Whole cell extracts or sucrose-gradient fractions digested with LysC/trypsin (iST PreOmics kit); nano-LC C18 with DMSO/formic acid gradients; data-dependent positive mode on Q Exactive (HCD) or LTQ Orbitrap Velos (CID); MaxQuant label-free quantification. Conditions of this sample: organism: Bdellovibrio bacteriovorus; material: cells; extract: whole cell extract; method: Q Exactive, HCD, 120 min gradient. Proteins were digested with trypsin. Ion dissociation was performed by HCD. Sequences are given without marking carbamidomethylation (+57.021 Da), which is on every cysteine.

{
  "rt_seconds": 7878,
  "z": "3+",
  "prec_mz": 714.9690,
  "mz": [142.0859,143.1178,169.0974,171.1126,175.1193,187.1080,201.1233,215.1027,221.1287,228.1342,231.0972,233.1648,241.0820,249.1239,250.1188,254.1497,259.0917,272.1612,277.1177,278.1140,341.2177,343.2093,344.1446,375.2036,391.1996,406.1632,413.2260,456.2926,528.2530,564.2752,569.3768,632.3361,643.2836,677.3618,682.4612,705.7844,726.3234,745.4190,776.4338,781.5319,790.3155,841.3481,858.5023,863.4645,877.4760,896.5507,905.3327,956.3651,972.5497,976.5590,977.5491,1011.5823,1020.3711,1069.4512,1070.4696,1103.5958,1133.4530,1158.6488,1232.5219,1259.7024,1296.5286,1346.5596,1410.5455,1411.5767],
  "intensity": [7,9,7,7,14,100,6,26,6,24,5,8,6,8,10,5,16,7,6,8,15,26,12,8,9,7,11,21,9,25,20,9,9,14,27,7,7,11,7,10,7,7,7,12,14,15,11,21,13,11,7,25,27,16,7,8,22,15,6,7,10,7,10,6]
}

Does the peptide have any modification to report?
Yes, the peptide has oxidation on M12.

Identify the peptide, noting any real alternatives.
- DVEEFLNYLDDM[Oxidation]DDTHR	99%

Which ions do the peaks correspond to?
a2 = 187.1080; y8 = 1020.3711; b2 = 215.1027; y9 = 1133.4530; y8-CH4SO = 956.3651; y9-CH4SO = 1069.4512; y1 = 175.1193; b3 = 344.1446; y3 = 413.2260; y10 = 1296.5286; y4 = 528.2530; y5 = 643.2836; int LNY = 391.1996; int FLN = 375.2036; y11-CH4SO = 1346.5596; y7-CH4SO = 841.3481; y11^2 = 705.7844; int EEF = 406.1632; y6 = 790.3155; y10-CH4SO = 1232.5219
Probably mixed in: GLTFDDVLIIPAR [z=2] - b2 = 171.1126; b3 = 272.1612; y3 = 343.2093; y4 = 456.2926; y5 = 569.3768; y6 = 682.4612; y7 = 781.5319; y9 = 1011.5823; y10 = 1158.6488; y11 = 1259.7024